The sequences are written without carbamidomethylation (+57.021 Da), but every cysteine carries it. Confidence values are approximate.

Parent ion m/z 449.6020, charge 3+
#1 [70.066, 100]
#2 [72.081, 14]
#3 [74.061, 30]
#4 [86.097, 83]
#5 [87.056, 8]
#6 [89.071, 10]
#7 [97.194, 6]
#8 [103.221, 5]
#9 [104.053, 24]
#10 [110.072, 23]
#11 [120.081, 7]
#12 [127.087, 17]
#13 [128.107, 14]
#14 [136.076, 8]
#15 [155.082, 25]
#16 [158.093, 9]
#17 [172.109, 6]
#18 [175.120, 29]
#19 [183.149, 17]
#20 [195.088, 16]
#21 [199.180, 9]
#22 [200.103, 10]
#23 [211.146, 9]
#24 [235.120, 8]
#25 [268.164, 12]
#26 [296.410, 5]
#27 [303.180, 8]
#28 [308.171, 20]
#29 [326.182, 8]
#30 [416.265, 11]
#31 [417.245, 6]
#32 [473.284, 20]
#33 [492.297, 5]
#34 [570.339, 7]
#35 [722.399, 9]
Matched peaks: y1 175.120, y3 303.180, y4 416.265, y5 473.284, y6 570.339, b2 195.088, b3 308.171, y1-NH3 158.093, PG-CO internal 127.087, PG internal 155.082, PGL internal 268.164, imm P 70.066, imm T 74.061, imm L/I 86.097, imm H 110.072
Best candidate: GHLLLAATPGLAGR
Reliability: confident, 99%
Mods: none
Formula: C60H103N19O16
Error: +0.9 ppm
Intensity explained: 69%
Backbone bonds with an ion: 7 of 13
Taxon: Mus musculus

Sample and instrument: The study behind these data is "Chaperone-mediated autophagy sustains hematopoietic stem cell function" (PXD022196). Organism(s): Mus musculus. Sample conditions: material: LSK cells (Lin- Sca-1+ c-Kit+ hematopoietic stem and progenitor cells); method: GeLC-MS/MS, Q Exactive HF, positive ion mode; fraction: gel band 04. Digestion: trypsin.